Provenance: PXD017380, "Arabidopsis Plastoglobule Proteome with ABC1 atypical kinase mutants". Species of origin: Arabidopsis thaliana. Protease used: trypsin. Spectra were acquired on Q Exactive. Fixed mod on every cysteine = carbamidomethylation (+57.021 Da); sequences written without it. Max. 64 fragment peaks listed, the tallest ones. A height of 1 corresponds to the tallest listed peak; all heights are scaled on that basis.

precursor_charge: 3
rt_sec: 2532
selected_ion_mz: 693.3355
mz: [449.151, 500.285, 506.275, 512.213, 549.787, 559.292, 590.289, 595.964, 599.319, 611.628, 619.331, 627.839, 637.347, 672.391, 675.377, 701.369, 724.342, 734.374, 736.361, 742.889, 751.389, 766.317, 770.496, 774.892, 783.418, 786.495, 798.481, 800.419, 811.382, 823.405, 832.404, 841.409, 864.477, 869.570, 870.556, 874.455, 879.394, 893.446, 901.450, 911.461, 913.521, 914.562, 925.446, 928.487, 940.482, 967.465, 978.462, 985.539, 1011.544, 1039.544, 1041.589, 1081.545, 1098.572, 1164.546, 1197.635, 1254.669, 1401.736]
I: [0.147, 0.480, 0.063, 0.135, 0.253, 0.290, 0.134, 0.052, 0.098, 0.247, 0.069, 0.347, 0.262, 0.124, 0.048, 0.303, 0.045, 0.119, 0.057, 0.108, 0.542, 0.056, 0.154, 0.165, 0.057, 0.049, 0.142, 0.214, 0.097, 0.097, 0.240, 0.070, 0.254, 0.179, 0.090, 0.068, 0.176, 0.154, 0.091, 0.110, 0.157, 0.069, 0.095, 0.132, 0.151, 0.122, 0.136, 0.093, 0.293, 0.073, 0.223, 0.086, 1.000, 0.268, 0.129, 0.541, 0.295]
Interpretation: EVWDM(+15.99)FGVSFINHPDLR
Certainty: 99%
Mods: oxidation on M5
Calculated monoisotopic mass: 2076.9727 Da
Mass error: +5.7 ppm
Backbone bonds with an ion: 12 of 16
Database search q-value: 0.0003
Neutral mass: 2076.985 Da
Residues whose order the peaks leave open: E1-V2, P14-R17
Assigned peaks:
  449.15 int. WDM(+15.99)
  500.29 y_4
  506.28 y_8^2
  512.21 b_4-H2O
  549.79 y_9^2
  599.32 y_10^2
  619.33 y_5-H2O
  627.84 y_11^2
  637.35 y_5
  701.37 y_12^2
  734.37 y_6-NH3
  742.89 y_13-CH4SO^2
  751.39 y_6
  774.89 y_13^2
  823.41 y_14-H2O^2
  832.40 y_14^2
  864.48 y_7
  893.45 y_15-CH4SO^2
  925.45 y_15^2
  1011.54 y_8
  1081.55 y_9-NH3
  1098.57 y_9
  1197.64 y_10
  1254.67 y_11
  1401.74 y_12